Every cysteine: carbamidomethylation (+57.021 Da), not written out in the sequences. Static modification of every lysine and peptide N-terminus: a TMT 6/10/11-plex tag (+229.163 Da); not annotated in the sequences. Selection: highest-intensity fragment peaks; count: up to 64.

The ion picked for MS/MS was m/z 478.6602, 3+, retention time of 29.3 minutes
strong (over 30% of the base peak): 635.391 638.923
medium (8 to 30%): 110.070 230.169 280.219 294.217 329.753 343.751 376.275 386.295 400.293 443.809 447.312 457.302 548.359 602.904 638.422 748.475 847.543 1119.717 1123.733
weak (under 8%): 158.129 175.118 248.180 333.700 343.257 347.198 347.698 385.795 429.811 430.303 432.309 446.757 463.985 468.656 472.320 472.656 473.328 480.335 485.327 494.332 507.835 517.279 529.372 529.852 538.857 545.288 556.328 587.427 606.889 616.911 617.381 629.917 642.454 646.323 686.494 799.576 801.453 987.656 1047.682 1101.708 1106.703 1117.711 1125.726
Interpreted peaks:
376.275	y1 +K
447.312	y2 +A
548.359	y3 +T
635.391	y4 +S
748.475	y5 +I
847.543	y6 +V
587.427	b1 +K
294.217	b1^2
686.494	b2 +V
343.751	b2^2
799.576	b3 +I
400.293	b3^2
443.809	b4^2 +S
987.656	b5 +T
494.332	b5^2
529.852	b6^2 +A
617.381	y4-18
485.327	b5-18^2
472.656	precursor-18^3
230.169	whole tag
Top hit: KVISTAK
Confidence: 0.99
Molecular formula: C57[13C]12H123N12[15N]3O16
Bonds covered: 6 of 6
Taxon: Felis catus

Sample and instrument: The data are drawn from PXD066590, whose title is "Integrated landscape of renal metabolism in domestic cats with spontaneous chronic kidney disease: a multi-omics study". Biological source: Felis catus. Digested with trypsin. Run on Orbitrap Fusion Lumos.